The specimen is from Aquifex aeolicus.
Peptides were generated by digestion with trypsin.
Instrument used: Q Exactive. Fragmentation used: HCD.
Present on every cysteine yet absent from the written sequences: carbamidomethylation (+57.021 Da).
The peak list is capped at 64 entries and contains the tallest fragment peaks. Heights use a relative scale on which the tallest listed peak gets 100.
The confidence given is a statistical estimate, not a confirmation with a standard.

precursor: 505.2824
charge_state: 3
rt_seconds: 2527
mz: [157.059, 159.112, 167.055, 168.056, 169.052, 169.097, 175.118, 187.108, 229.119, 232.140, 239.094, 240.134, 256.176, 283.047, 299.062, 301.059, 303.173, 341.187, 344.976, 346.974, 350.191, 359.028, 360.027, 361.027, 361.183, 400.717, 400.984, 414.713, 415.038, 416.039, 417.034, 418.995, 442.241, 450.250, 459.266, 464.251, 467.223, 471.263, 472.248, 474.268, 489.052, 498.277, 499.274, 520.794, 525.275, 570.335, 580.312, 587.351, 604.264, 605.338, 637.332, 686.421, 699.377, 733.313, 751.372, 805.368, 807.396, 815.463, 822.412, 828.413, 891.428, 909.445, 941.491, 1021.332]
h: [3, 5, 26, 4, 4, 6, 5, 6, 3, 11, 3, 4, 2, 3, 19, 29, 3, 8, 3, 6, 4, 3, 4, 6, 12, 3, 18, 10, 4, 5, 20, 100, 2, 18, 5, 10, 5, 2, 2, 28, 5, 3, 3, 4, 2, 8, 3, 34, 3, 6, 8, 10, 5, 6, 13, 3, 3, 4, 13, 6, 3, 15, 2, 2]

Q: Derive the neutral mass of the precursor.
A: From (m/z − 1.00728) × 3 we get 1512.825 Da.

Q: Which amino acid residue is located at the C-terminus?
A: Arginine, written R.

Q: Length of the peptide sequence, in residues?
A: 13 amino acid residues.

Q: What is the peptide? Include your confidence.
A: VREGKEEVLIEGR
Reliability: 0.99

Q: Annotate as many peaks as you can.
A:
175.118	y1
232.140	y2
361.183	y3
474.268	y4
587.351	y5
686.421	y6
815.463	y7
256.176	b2
442.241	b4
570.335	b5
699.377	b6
350.191	b6++
828.413	b7
414.713	b7++
464.251	b8++
520.794	b9++
341.187	b6-H2O++
499.274	prec-H2O+++

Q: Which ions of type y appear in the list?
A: y1, y2, y3, y4, y5, y6 and y7.

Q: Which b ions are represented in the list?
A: b2, b4, b5, b6, b7, b8 and b9.

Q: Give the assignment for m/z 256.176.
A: What appears at m/z 256.176 is b2, namely the first 2 residues (VR), charge 1+.

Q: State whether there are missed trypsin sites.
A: The chain stayed uncut after R2 and K5, which makes 2.